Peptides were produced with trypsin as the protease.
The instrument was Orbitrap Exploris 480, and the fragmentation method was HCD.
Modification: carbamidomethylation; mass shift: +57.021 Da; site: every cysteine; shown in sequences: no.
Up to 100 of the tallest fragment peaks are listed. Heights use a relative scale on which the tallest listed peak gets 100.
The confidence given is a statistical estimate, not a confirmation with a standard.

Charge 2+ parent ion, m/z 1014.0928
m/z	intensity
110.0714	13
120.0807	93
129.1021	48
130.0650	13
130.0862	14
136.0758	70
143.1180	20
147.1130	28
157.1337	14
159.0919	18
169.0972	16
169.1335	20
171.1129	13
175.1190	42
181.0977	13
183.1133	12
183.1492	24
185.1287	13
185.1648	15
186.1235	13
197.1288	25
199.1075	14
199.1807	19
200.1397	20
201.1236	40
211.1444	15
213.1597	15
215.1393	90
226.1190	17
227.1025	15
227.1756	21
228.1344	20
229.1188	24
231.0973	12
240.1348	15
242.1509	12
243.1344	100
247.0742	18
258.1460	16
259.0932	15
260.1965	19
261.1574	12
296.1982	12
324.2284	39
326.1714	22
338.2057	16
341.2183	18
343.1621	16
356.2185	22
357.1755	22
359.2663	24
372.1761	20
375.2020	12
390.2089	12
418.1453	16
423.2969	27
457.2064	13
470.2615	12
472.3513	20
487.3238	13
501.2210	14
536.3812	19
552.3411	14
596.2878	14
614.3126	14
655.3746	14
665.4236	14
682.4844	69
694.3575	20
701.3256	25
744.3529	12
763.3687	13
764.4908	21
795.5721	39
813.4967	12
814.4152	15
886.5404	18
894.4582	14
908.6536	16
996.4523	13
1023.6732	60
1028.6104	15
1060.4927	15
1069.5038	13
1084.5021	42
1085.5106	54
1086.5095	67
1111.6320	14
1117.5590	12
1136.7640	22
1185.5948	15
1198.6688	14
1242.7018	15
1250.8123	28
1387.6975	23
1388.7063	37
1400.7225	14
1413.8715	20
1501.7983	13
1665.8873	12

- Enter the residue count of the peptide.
  It contains 17 residues.

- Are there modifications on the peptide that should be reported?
  No reportable modification.

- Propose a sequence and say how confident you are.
  EIIEEYNIDILPIIVIK
Conf.: 99%

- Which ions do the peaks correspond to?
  {"y1-H2O": 129.1021, "y1-NH3": 130.0862, "imm(Y)": 136.0758, "y1": 147.1130, "a2": 215.1393, "b2": 243.1344, "y2": 260.1965, "int(ILP)": 324.2284, "b3-H2O": 338.2057, "int(NID)": 343.1621, "b3": 356.2185, "y3": 359.2663, "int(IEE)": 372.1761, "int(PIIV)": 423.2969, "y4": 472.3513, "int(PIIVI)": 536.3812, "b5-H2O": 596.2878, "b5": 614.3126, "y6": 682.4844, "y7": 795.5721, "y8": 908.6536, "y9": 1023.6732, "y10": 1136.7640, "y11": 1250.8123, "y12": 1413.8715}